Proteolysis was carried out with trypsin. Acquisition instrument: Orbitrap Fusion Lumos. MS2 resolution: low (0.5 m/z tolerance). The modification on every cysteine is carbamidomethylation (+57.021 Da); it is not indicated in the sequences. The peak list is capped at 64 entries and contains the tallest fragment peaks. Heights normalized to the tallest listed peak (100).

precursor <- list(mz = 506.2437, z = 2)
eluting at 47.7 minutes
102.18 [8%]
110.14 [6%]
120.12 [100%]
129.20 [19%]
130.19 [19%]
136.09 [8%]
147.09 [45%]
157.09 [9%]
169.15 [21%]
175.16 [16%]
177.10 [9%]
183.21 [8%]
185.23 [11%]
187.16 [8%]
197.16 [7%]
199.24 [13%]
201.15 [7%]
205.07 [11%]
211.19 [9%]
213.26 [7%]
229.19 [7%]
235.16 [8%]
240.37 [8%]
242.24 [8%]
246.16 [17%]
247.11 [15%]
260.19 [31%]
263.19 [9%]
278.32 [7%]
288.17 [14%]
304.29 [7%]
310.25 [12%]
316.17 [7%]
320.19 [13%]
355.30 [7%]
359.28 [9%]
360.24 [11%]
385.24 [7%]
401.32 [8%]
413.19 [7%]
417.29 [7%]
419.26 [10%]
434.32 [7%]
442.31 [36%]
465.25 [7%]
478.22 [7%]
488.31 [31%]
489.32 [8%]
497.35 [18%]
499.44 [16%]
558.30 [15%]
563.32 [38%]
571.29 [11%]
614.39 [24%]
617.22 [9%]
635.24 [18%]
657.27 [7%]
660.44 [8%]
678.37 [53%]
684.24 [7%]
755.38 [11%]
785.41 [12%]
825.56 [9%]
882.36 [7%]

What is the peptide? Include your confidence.
EGFDGM(ox)VIK (0.99)

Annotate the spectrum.
102.18 a_1
120.12 imm(F)
129.20 y_1-H2O
147.09 y_1
169.15 b_2-H2O
187.16 b_2
242.24 y_2-H2O
260.19 y_2
316.17 b_3-H2O
359.28 y_3
413.19 y_7 2+
478.22 a_5
497.35 precursor-H2O 2+
563.32 y_5
635.24 b_6-H2O
660.44 y_6-H2O
678.37 y_6
825.56 y_7
882.36 y_8